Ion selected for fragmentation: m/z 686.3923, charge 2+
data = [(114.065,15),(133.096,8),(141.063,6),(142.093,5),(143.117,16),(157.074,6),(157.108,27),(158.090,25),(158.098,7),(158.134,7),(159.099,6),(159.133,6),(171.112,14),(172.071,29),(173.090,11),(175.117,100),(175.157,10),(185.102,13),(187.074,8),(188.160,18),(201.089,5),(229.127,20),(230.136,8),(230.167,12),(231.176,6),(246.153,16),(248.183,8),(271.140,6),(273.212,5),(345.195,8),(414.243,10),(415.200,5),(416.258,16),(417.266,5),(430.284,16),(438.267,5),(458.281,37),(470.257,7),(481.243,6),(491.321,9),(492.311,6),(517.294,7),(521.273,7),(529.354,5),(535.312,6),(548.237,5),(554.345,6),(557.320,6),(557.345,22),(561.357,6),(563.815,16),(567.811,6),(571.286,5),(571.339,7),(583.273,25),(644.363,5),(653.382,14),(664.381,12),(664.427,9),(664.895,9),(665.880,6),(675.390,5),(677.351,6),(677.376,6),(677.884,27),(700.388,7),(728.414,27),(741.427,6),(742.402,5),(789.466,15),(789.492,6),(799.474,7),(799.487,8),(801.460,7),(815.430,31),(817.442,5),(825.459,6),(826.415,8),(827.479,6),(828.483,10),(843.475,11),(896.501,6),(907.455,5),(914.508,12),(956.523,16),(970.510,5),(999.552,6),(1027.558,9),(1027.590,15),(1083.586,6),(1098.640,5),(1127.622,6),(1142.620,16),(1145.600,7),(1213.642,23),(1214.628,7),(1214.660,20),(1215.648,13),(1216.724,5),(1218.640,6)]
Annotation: 175.117 y1 +R; 246.153 y2 +A; 416.258 y4 +AV; 644.363 y6 +VE; 815.430 y8 +GN; 914.508 y9 +V; 1027.590 y10 +I; 345.195 b1 +(tmt)-D; 458.281 b2 +I; 557.345 b3 +V; 728.414 b5 +GN; 827.479 b6 +V; 956.523 b7 +E; 1027.558 b8 +A; 157.108 y1-H2O; 158.090 y1-NH3; 229.127 y2-NH3; 896.501 y9-H2O; 430.284 a2; 529.354 a3; 799.487 a6; 677.376 precursor-H2O++; 677.884 precursor-NH3++; 271.140 internal-VGN; 230.167 whole tag
Possible identities:
* (tmt)-DIVGNVEAVAR [confident, 99%]
Modifications: a TMT 6/10/11-plex tag on the N-terminus; Formula: C56[13C]4H103N16[15N]O19; Calculated mass: 1370.7721 Da; Matched intensity: 42%; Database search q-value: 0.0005; Measured neutral mass: 1370.770 Da

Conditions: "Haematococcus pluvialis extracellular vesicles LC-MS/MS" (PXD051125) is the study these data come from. Recorded for this sample: organism: Haematococcus pluvialis; material: extracellular vesicles from culture medium; treatment: high light (350 µmol/m2/s) and sodium acetate (45 mM) stress; extract: exosome protein extraction kit, tryptic peptides; method: TMT labelling, HPLC fractionation, LC-MS/MS. Cleavage enzyme: trypsin.